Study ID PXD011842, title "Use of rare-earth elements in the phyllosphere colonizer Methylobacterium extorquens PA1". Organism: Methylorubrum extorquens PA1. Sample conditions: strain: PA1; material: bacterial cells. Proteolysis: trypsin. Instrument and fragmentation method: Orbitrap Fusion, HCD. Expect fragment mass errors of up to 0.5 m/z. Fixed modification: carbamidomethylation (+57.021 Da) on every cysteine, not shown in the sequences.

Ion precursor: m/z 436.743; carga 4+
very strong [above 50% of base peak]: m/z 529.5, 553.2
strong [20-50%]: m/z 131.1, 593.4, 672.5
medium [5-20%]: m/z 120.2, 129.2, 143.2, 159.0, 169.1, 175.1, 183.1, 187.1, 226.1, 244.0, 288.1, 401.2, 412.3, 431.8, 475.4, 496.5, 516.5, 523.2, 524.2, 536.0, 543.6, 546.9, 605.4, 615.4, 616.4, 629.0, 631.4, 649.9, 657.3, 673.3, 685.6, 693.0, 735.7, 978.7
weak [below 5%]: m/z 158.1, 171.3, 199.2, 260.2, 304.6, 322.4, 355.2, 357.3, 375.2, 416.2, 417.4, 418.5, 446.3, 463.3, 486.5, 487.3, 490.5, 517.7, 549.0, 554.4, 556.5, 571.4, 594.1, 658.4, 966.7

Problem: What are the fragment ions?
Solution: {"y1 +R": 175.1, "y2 +I": 288.1, "y3 +L": 401.2, "y5 +DD": 631.4, "y12³⁺": 496.5, "y13³⁺ +V": 529.5, "y14³⁺ +A": 553.2, "b2 +SA": 159.0, "b4 +VV": 357.3, "b12²⁺": 672.5, "y1-NH3": 158.1, "b6-NH3": 593.4, "a2": 131.1}

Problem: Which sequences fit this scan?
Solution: SAVVRPRPSYDDLIR [99%]

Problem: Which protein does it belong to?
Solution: Diaminopimelate decarboxylase (lysA, A0A1S1NZ40), residues 399 to 413.

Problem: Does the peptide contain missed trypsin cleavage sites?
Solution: No site was missed.

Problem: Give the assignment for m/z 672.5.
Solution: m/z 672.5 is due to b12²⁺, that is, the first 12 residues (SAVVRPRPSYDD), charge 2+.

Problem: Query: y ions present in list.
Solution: y1, y2, y3, y5, y12, y13 and y14.